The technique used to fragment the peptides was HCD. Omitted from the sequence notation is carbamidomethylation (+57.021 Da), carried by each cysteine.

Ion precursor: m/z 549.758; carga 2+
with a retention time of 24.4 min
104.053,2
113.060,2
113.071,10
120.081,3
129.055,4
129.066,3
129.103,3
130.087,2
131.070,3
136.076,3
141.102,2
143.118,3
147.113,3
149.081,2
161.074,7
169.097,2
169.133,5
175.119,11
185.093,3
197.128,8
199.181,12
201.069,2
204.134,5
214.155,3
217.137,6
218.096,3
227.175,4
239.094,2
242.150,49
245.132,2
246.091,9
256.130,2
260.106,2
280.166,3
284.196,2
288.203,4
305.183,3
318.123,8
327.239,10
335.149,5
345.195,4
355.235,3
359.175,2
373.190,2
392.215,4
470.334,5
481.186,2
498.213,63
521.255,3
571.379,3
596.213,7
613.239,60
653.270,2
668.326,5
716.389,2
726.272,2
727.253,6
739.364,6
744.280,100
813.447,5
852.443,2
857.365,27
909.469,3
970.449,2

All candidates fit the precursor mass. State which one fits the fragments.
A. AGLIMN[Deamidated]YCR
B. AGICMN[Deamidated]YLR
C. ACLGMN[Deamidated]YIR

Pick A, AGLIMN[Deamidated]YCR.

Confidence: high, 99%
Explained peaks: 175.119 y1, 335.149 y2, 498.213 y3, 613.239 y4, 744.280 y5, 857.365 y6, 970.449 y7, 129.066 b2, 242.150 b3, 355.235 b4, 318.123 y2-17, 481.186 y3-17, 596.213 y4-17, 727.253 y5-17, 214.155 a3, 327.239 a4, 199.181 LI-28 internal, 217.137 IM-28 internal, 227.175 LI internal, 245.132 IM internal, 284.196 GLI internal, 104.053 immonium M, 136.076 immonium Y